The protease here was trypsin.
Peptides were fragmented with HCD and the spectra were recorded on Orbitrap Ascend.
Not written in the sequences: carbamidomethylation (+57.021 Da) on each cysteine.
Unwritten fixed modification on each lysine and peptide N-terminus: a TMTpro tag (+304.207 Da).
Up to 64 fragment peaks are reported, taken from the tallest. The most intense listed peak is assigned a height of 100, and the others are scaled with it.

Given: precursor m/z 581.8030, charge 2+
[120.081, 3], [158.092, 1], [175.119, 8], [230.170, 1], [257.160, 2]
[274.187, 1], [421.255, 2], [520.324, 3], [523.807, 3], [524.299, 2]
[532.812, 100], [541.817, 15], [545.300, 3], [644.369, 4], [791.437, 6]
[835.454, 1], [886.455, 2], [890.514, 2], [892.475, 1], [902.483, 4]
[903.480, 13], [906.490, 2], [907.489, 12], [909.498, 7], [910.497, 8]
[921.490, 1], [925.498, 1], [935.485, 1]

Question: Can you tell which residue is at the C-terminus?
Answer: Arginine, symbol R.

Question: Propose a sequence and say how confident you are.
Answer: NGS(ph)VFVR [99%]

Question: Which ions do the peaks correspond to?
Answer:
532.812  precursor-H3PO4++
175.119  y1
791.437  b5-H3PO4
644.369  b4-H3PO4
120.081  immonium F
520.324  y4
545.300  b3-H3PO4
890.514  b6-H3PO4
421.255  y3
257.160  y2-NH3
274.187  y2
158.092  y1-NH3

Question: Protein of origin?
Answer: ATP-dependent RNA helicase DHX30 (DHX30, Q7L2E3), residues 1083 to 1089 (shared; other genes: 1).

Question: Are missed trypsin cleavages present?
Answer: Zero missed sites.